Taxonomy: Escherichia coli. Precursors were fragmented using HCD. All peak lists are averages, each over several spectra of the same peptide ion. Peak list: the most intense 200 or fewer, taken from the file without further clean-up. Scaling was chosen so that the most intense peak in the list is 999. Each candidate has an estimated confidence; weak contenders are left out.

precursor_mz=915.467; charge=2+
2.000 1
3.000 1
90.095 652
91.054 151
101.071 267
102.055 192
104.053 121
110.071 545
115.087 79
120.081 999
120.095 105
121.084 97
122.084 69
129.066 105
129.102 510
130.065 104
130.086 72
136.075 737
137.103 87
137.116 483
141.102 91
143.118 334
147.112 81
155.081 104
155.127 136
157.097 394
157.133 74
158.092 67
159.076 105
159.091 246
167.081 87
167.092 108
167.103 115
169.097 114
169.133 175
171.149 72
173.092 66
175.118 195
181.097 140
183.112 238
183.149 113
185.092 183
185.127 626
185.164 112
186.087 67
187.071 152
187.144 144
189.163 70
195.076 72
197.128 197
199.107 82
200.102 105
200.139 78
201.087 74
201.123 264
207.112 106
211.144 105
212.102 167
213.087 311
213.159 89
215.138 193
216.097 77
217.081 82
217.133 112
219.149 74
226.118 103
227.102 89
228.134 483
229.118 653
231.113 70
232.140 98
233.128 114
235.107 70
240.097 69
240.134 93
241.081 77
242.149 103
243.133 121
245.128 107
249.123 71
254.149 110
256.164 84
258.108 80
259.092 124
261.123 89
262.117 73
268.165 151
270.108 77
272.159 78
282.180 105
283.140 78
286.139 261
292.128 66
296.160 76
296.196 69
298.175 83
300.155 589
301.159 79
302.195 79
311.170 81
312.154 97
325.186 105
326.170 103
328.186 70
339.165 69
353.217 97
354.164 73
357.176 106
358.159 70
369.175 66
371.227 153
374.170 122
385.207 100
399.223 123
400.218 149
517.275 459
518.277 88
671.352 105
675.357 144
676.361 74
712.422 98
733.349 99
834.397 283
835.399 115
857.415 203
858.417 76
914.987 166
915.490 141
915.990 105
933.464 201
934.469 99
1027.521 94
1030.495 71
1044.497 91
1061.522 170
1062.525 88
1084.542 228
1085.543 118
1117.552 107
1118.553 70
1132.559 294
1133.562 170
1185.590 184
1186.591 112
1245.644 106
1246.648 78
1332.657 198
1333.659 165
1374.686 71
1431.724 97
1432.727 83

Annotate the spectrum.
101.071 -> imm. Q, 102.055 -> imm. E, 120.081 -> imm. F, 121.084 -> imm. F+i, 129.102 -> a2, 157.097 -> b2, 185.127 -> y1, 200.139 -> a3, 228.134 -> b3, 256.164 -> y2, 300.155 -> int. AVE, 301.159 -> int. AVE+i, 358.159 -> int. VEE, 399.223 -> int. VAVE, 400.218 -> int. AQVT, 517.275 -> y4, 518.277 -> y4+i, 733.349 -> y6, 834.397 -> y7, 835.399 -> y7+i, 933.464 -> y8, 934.469 -> y8+i, 1044.497 -> y9-NH3, 1061.522 -> y9, 1062.525 -> y9+i, 1132.559 -> y10, 1133.562 -> y10+i, 1245.644 -> y11, 1246.648 -> y11+i, 1374.686 -> y12

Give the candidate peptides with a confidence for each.
GVAVEELAQVTTDNFAR(+10.01)
Chance of being right: 99%

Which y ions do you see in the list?
y1, y2, y4, y6, y7, y8, y9, y10, y11 and y12.

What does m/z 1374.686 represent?
m/z 1374.686 is due to y12, that is, the last 12 residues (ELAQVTTDNFAR), charge 1+.

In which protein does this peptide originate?
Uncharacterized metal-dependent hydrolase YcfH (ycfH, P0AFQ7), residues 236 to 252.